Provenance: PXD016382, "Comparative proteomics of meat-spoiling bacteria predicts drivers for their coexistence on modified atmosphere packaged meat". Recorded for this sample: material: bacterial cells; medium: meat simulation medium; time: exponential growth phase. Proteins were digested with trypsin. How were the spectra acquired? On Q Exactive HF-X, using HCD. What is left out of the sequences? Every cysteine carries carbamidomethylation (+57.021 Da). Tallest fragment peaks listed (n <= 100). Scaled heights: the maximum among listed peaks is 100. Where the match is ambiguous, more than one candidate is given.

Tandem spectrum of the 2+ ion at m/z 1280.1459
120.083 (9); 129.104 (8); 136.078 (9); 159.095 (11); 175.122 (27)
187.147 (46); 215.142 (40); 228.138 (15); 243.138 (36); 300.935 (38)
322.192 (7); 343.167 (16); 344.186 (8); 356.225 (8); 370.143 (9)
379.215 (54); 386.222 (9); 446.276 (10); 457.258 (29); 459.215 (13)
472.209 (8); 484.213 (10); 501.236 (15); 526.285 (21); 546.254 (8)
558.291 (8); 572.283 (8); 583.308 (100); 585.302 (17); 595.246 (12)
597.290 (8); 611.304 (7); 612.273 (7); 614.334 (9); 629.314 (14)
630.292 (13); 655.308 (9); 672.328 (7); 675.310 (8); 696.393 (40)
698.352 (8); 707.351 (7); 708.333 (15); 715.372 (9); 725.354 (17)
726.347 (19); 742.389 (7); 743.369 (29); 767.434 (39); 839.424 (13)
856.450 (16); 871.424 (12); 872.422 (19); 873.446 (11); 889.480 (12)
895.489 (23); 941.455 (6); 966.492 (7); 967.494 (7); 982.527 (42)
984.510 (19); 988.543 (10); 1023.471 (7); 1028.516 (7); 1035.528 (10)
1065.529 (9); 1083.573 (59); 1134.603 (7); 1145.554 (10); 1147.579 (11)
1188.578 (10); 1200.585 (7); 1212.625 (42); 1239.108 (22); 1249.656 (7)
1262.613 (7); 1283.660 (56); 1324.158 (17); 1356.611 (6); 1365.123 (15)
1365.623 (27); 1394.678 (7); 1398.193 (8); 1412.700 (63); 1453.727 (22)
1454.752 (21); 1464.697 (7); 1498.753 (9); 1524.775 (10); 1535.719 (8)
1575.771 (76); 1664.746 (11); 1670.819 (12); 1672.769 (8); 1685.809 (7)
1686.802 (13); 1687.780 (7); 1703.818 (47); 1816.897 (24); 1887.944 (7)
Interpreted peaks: 175.122 = y1, 322.192 = y2, 379.215 = y3, 526.285 = y4, 583.308 = y5, 696.393 = y6, 767.434 = y7, 895.489 = y8, 982.527 = y9, 1083.573 = y10, 1212.625 = y11, 1283.660 = y12, 1412.700 = y13, 1575.771 = y14, 1703.818 = y15, 1816.897 = y16, 1887.944 = y17, 243.138 = b2, 356.225 = b3, 585.302 = b5, 672.328 = b6, 743.369 = b7, 856.450 = b8, 984.510 = b9, 1147.579 = b10, 1394.678 = y13-H2O, 1685.809 = y15-H2O, 1686.802 = y15-NH3, 655.308 = b6-NH3, 725.354 = b7-H2O, 726.347 = b7-NH3, 839.424 = b8-NH3, 966.492 = b9-H2O, 967.494 = b9-NH3, 215.142 = a2, 715.372 = a7, 228.138 = int. LN, 343.167 = int. LND, 472.209 = int. ELND, 120.083 = imm F, 136.078 = imm Y
Possible identities:
1. LELNDSALQYEAETSQALGFGFR - 99%
PTMs: none
Calculated mass: 2558.2289 Da
Precursor mass error: +18.9 ppm
Share of listed intensity explained: 60%
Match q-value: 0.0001
Protein: Elongation factor 4 (lepA, A0A1D2JX39)
Residues: 326-348
Taxon: Brochothrix thermosphacta
Stretches of unproven order: L1-E2, N4-D5